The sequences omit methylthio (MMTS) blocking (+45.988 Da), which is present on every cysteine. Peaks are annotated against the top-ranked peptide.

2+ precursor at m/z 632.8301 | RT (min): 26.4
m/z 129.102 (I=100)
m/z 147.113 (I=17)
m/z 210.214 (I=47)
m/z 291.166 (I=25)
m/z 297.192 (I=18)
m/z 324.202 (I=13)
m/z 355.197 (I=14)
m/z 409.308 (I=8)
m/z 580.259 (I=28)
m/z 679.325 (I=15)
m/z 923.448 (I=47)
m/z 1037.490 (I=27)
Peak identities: 147.113 y1 +K, 291.166 y3 +SG, 580.259 y6 +SSD, 679.325 y7 +V, 923.448 y9 +PF, 1037.490 y10 +N, 129.102 y1-H2O, 324.202 b3-H2O
Proposed sequence: KVNPFVSSDSGK
Estimated confidence: high, 99%
Formula: C55H89N15O19; Calculated mass: 1263.6459 Da; Error: -0.2 ppm; From protein: Large ribosomal subunit protein uL24 (rpl-26, Q19869); Species: Caenorhabditis elegans

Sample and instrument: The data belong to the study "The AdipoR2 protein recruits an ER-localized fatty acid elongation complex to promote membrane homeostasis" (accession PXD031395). Organisms in this study: Caenorhabditis elegans and Homo sapiens. Experimental condition: material: whole worms; genotype: HA::PAQR-2 (endogenous tag); extract: anti-HA immunoprecipitate; method: Q Exactive HF, HCD. The protein sample was treated with trypsin for digestion. MS2 fragmentation method: HCD.